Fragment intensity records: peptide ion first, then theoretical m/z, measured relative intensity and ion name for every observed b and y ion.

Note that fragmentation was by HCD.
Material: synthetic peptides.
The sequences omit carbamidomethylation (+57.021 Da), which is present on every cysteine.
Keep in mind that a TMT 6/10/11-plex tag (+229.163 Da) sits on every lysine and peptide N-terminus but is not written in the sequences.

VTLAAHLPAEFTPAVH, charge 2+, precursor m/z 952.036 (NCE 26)
* 156.077;42% "y1"
* 255.145;9% "y2"
* 329.239;11% "b1"
* 423.235;67% "y4"
* 430.286;4% "b2"
* 524.283;12% "y5"
* 543.370;6% "b3"
* 614.407;13% "b4"
* 616.864;7% "b10(2+)"
* 671.351;7% "y6"
* 685.445;15% "b5"
* 690.398;17% "b11(2+)"
* 740.922;39% "b12(2+)"
* 789.448;5% "b13(2+)"
* 822.503;24% "b6"
* 824.967;62% "b14(2+)"
* 874.501;100% "b15(2+)"
* 935.588;64% "b7"
* 968.484;31% "y9"
* 1081.568;7% "y10"
* 1218.627;4% "y11"
* 1232.720;8% "b10"
* 1289.664;3% "y12"
* 1360.701;3% "y13"
* 1379.788;6% "b11"
* 1473.785;2% "y14"
* 1480.836;20% "b12"
* 1648.926;2% "b14"

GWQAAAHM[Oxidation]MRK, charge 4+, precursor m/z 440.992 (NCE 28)
* 316.509;14% "y5(3+)"
* 340.188;11% "y6(3+)"
* 363.867;18% "y7(3+)"
* 376.276;4% "y1"
* 387.546;12% "y8(3+)"
* 405.730;14% "y4(2+)"
* 430.232;1% "y9(3+)"
* 473.271;34% "b2"
* 474.259;52% "y5(2+)"
* 476.254;2% "b7(2+)"
* 509.778;83% "y6(2+)"
* 545.297;100% "y7(2+)"
* 580.815;80% "y8(2+)"
* 601.330;46% "b3"
* 644.844;3% "y9(2+)"
* 672.367;23% "b4"
* 743.404;6% "b5"
* 814.441;3% "b6"

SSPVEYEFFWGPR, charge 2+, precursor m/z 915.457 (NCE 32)
* 175.119;9% "y1"
* 272.172;9% "y2"
* 317.202;66% "b1"
* 329.193;19% "y3"
* 404.234;93% "b2"
* 515.273;14% "y4"
* 600.355;21% "b4"
* 662.341;9% "y5"
* 713.843;2% "y11(2+)"
* 729.398;54% "b5"
* 809.409;51% "y6"
* 892.461;22% "b6"
* 938.452;13% "y7"
* 1021.504;50% "b7"
* 1101.515;46% "y8"
* 1168.572;38% "b8"
* 1315.641;46% "b9"
* 1329.626;11% "y10"
* 1426.679;100% "y11"
* 1501.720;12% "b10"
* 1513.711;43% "y12"
* 1558.742;10% "b11"
* 1655.794;10% "b12"

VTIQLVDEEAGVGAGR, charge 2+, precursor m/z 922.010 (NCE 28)
* 175.119;13% "y1"
* 329.239;93% "b1"
* 360.199;21% "y4"
* 430.286;48% "b2"
* 516.289;12% "y6"
* 543.370;47% "b3"
* 587.326;42% "y7"
* 671.429;60% "b4"
* 716.369;23% "y8"
* 784.513;42% "b5"
* 845.411;100% "y9"
* 883.581;45% "b6"
* 960.438;39% "y10"
* 998.608;93% "b7"
* 1059.506;27% "y11"
* 1127.651;14% "b8"
* 1172.591;39% "y12"
* 1256.694;32% "b9"
* 1300.649;49% "y13"
* 1413.733;29% "y14"
* 1514.781;58% "y15"

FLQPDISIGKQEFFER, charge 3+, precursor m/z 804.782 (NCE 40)
* 175.119;59% "y1"
* 226.119;3% "y3(2+)"
* 304.162;6% "y2"
* 377.239;100% "b1"
* 451.230;8% "y3"
* 490.323;80% "b2"
* 598.298;29% "y4"
* 606.832;4% "y7(2+)"
* 618.381;100% "b3"
* 635.343;10% "y8(2+)"
* 691.885;7% "y9(2+)"
* 727.341;8% "y5"
* 735.401;12% "y10(2+)"
* 779.474;4% "b10(2+)"
* 791.943;42% "y11(2+)"
* 830.461;59% "b5"
* 843.503;4% "b11(2+)"
* 849.457;3% "y12(2+)"
* 855.400;11% "y6"
* 897.983;30% "y13(2+)"
* 908.024;6% "b12(2+)"
* 943.545;9% "b6"
* 962.012;2% "y14(2+)"
* 981.559;2% "b13(2+)"
* 1018.554;4% "y15(2+)"
* 1030.577;11% "b7"
* 1119.614;6% "b15(2+)"
* 1143.661;3% "b8"
* 1200.683;3% "b9"
* 1212.657;3% "y7"
* 1269.679;20% "y8"
* 1382.763;7% "y9"
* 1469.795;14% "y10"
* 1582.879;7% "y11"
* 1697.906;3% "y12"
* 1794.959;14% "y13"

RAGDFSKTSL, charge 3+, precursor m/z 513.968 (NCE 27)
* 132.102;2% "y1"
* 193.639;1% "b1(2+)"
* 219.134;6% "y2"
* 229.158;1% "b2(2+)"
* 315.182;100% "b4(2+)"
* 320.182;2% "y3"
* 388.716;4% "b5(2+)"
* 432.232;2% "b6(2+)"
* 610.861;4% "b7(2+)"
* 677.440;2% "y4"
* 704.901;2% "b9(2+)"
* 764.472;3% "y5"
* 911.540;21% "y6"

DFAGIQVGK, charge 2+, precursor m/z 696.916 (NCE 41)
* 345.197;100% "b1"
* 376.276;20% "y1"
* 433.297;58% "y2"
* 492.266;44% "b2"
* 532.366;30% "y3"
* 563.303;38% "b3"
* 620.324;93% "b4"
* 660.424;26% "y4"
* 733.408;46% "b5"
* 773.508;5% "y5"
* 830.530;17% "y6"
* 861.467;44% "b6"
* 901.567;10% "y7"
* 960.535;8% "b7"
* 1017.557;3% "b8"
* 1048.635;7% "y8"

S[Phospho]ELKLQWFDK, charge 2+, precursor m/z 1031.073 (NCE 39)
* 376.276;100% "y1"
* 397.169;2% "b1"
* 491.303;16% "y2"
* 638.371;16% "y3"
* 711.929;4% "y7(2+)"
* 768.471;4% "y8(2+)"
* 824.450;28% "y4"
* 952.509;10% "y5"
* 1065.593;12% "y6"

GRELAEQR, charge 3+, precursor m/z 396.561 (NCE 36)
* 175.119;100% "y1"
* 222.150;39% "b2(2+)"
* 286.671;23% "b3(2+)"
* 287.192;11% "b1"
* 303.178;93% "y2"
* 343.213;20% "b4(2+)"
* 378.732;35% "b5(2+)"
* 432.220;36% "y3"
* 443.253;52% "b6(2+)"
* 503.257;81% "y4"
* 507.283;21% "b7(2+)"
* 616.341;26% "y5"
* 685.419;4% "b4"
* 745.384;22% "y6"
* 756.457;4% "b5"
* 885.499;6% "b6"

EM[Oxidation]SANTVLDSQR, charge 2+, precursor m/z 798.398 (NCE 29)
* 175.119;17% "y1"
* 359.213;14% "b1"
* 390.210;100% "y3"
* 505.237;3% "y4"
* 506.248;3% "b2"
* 664.317;3% "b4"
* 717.389;2% "y6"
* 778.360;2% "b5"
* 818.437;3% "y7"
* 879.408;7% "b6"
* 932.480;7% "y8"
* 978.476;11% "b7"
* 1003.517;4% "y9"
* 1090.549;8% "y10"
* 1091.560;12% "b8"
* 1206.587;49% "b9"
* 1237.584;3% "y11"
* 1421.678;4% "b11"

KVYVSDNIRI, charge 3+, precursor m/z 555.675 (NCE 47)
* 132.102;5% "y1"
* 288.203;21% "y2"
* 294.218;47% "b1(2+)"
* 343.752;45% "b2(2+)"
* 401.287;7% "y3"
* 425.284;65% "b3(2+)"
* 474.818;25% "b4(2+)"
* 515.330;44% "y4"
* 575.847;100% "b6(2+)"
* 587.428;11% "b1"
* 630.357;3% "y5"
* 632.869;26% "b7(2+)"
* 686.497;4% "b2"
* 689.411;5% "b8(2+)"
* 717.389;10% "y6"
* 816.457;8% "y7"
* 849.560;2% "b3"
* 979.521;7% "y8"
* 1078.589;5% "y9"
* 1150.687;2% "b6"

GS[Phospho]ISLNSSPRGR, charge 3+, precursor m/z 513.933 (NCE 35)
* 175.119;27% "y1"
* 232.140;17% "y2"
* 243.151;20% "y4(2+)"
* 286.667;21% "y5(2+)"
* 287.192;14% "b1"
* 330.183;24% "y6(2+)"
* 387.204;43% "y7(2+)"
* 443.746;34% "y8(2+)"
* 454.190;20% "b2"
* 485.294;32% "y4"
* 543.804;100% "y10(2+)"
* 572.326;11% "y5"
* 654.306;21% "b4"
* 659.358;18% "y6"
* 683.340;9% "b11(2+)"
* 767.390;9% "b5"
* 773.401;12% "y7"
* 881.433;4% "b6"
* 886.485;4% "y8"